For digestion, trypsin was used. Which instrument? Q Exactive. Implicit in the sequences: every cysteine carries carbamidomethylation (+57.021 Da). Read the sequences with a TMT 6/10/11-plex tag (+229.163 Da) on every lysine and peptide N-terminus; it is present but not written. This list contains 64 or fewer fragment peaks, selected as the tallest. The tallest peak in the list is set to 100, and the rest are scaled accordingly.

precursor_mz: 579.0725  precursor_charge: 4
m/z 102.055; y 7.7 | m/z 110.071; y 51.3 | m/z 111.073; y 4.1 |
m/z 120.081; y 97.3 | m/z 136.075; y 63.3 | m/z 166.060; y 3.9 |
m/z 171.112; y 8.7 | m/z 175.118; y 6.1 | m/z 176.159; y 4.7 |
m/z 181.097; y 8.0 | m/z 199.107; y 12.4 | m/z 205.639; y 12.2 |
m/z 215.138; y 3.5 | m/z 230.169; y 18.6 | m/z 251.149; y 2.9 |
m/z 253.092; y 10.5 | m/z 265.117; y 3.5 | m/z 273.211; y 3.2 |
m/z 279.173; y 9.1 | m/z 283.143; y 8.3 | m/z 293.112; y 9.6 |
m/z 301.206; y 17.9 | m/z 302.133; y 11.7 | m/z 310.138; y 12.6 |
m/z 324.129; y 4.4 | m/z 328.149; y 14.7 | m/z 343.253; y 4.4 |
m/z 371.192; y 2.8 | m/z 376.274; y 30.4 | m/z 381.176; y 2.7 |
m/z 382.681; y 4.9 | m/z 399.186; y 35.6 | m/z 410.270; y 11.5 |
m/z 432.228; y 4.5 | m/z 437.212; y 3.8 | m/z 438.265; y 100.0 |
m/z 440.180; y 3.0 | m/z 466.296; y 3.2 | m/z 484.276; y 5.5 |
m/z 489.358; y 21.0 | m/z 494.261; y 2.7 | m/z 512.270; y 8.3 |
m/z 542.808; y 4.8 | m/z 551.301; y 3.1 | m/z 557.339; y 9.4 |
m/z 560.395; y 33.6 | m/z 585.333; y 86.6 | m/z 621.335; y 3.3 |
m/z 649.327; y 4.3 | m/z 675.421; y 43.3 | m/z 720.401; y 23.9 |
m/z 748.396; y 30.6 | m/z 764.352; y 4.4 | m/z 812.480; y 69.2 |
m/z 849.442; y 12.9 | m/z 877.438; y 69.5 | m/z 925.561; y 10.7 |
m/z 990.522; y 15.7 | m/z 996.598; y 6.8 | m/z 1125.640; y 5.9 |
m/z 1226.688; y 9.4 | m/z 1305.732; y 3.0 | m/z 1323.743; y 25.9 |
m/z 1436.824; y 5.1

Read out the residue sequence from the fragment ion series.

Precursor (4+) at m/z 579.0725: neutral mass 2312.261 Da.

y series, C-terminal residue first, counted from water plus a proton (19.018):
y1 376.274: +357.256 = K(+229.16)
y2 489.358: +113.084 = L/I
y3 560.395: +71.037 = A
y4 675.421: +115.026 = D
y5 812.480: +137.059 = H
y6 925.561: +113.081 = L/I
y7 996.598: +71.037 = A
y8 1125.640: +129.042 = E
y9 1226.688: +101.048 = T
y10 1323.743: +97.055 = P
y11 1436.824: +113.081 = L/I
Gap from the last y ion to MH+: 876.44 = an unassigned stretch

b ions: N-terminus first, starting mass one proton (1.007):
b1 301.206: +300.199 = A with the terminal +229.16
b2 438.265: +137.059 = H
b3 585.333: +147.068 = F
b4 748.396: +163.063 = Y
b5 877.438: +129.042 = E
b6 990.522: +113.084 = L/I

Calculated mass 2312.257 Da; matched peptide AHFYELPTEAIHDALK. The mass differences alone cannot distinguish L from I.

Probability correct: 99%
Assignments: immonium E = 102.055, immonium H = 110.071, immonium H isotope = 111.073, immonium F = 120.081, immonium Y = 136.075, int(PT-CO) = 171.112, int(PT-H2O) = 181.097, int(PT) = 199.107, whole tag = 230.169, int(IH) = 251.149, int(HD) = 253.092, int(YE-CO) = 265.117, a1 = 273.211, int(YE) = 293.112, b1 = 301.206, int(TEA) = 302.133, int(PTE-H2O) = 310.138, int(HDA) = 324.129, int(PTE) = 328.149, y1 = 376.274, int(PTEA) = 399.186, a2 = 410.270, int(AIHD) = 437.212, b2 = 438.265, int(FYE) = 440.180, y2 = 489.358, int(PTEAI) = 512.270, a3 = 557.339, y3 = 560.395, b3 = 585.333, int(PTEAIH) = 649.327, y4 = 675.421, a4 = 720.401, b4 = 748.396, y5 = 812.480, a5 = 849.442, b5 = 877.438, y6 = 925.561, b6 = 990.522, y7 = 996.598, y8 = 1125.640, y9 = 1226.688, y10-H2O = 1305.732, y10 = 1323.743, y11 = 1436.824